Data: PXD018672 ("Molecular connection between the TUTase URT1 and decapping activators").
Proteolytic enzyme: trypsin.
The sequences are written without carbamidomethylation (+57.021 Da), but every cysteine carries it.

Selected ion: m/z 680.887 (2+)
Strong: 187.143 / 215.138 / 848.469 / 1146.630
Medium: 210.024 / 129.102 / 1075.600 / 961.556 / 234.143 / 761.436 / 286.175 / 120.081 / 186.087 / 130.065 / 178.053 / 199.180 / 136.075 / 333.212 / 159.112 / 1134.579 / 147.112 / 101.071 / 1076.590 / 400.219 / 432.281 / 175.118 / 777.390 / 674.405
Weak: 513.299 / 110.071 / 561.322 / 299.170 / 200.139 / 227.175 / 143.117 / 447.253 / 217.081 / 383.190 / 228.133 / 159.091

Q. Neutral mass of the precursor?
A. The expression (m/z − 1.00728) × 2 evaluates to 1359.759 Da.

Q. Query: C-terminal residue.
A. Lysine, i.e. K.

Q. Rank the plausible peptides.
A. TLANLSSLEVVSK
Est. probability: 99%

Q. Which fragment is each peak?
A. 129.10 is y1-H2O, 147.11 is y1, 186.09 is internal-AN, 187.14 is a2, 200.14 is internal-NL-CO, 215.14 is b2, 228.13 is internal-NL, 234.14 is y2, 286.18 is b3, 299.17 is internal-LAN, 333.21 is y3, 383.19 is b4-NH3, 400.22 is b4, 432.28 is y4, 513.30 is b5, 561.32 is y5, 674.41 is y6, 761.44 is y7, 848.47 is y8, 961.56 is y9, 1075.60 is y10, 1146.63 is y11

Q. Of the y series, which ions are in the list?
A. y1, y2, y3, y4, y5, y6, y7, y8, y9, y10 and y11.

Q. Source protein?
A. Valine--tRNA ligase, mitochondrial 1 (TWN2, P93736), residues 993 to 1005 (not unique: other genes encoding it, 5).